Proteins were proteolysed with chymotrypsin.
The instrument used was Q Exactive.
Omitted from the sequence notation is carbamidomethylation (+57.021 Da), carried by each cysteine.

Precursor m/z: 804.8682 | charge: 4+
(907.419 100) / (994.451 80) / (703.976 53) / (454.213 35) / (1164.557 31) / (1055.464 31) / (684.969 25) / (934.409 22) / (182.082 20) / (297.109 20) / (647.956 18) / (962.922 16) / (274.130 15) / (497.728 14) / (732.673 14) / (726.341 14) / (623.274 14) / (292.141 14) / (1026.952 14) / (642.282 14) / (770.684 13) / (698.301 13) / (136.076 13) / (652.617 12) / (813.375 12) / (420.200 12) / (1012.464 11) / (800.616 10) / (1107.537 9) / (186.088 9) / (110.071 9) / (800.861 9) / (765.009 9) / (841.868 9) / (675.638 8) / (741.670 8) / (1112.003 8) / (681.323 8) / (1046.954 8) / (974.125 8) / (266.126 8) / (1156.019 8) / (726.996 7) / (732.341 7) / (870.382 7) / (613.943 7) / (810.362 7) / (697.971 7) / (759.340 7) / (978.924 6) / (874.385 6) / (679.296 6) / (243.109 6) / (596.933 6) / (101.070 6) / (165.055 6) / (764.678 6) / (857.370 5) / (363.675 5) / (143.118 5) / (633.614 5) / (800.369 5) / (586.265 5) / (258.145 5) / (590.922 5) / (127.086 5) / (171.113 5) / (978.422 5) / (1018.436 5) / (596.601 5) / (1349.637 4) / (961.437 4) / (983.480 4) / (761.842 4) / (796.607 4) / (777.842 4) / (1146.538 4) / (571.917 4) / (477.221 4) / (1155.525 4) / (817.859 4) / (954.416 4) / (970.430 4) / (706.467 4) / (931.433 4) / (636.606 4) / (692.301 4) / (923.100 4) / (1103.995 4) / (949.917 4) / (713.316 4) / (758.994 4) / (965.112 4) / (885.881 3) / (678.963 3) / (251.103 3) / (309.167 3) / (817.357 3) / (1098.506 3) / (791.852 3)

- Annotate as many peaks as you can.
  182.082: y1 +Y
297.109: y2 +D
681.323: y5 +RVE
810.362: y6 +E
907.419: y7 +P
454.213: y7++
994.451: y8 +S
497.728: y8++
1107.537: y9 +L
1164.557: y10 +G
1349.637: y12 +GQ
292.141: b3 +GPH
420.200: b4 +Q
477.221: b5 +G
874.385: b9
713.316: b13++
777.842: b14++ +E
841.868: b15++ +Q
870.382: b16++ +G
934.409: b17++ +Q
623.274: b17+++
962.922: b18++ +G
642.282: b18+++
1026.952: b19++ +Q
684.969: b19+++
1055.464: b20++ +G
703.976: b20+++
1112.003: b21++ +L
741.670: b21+++
1155.525: b22++ +S
770.684: b22+++
974.125: b27+++
1012.464: b28+++ +D
1146.538: y10-H2O
274.130: b3-H2O
954.416: b18-NH3++
1018.436: b19-NH3++
1046.954: b20-NH3++
127.086: a2
800.369: p-H2O++++
800.616: p-NH3++++
143.118: internal GL-CO
171.113: internal GL
186.088: internal QG
243.109: internal GQG
258.145: internal GLS
266.126: internal HQ
726.341: internal PERVED
101.070: Imm-Q
110.071: Imm-H
136.076: Imm-Y
800.861: p-NH3++++ isotope
1156.019: b22++ isotope

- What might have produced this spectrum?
  GPHQGPGQDHEREEQGQGQGLSPERVEDY (prob. 99%)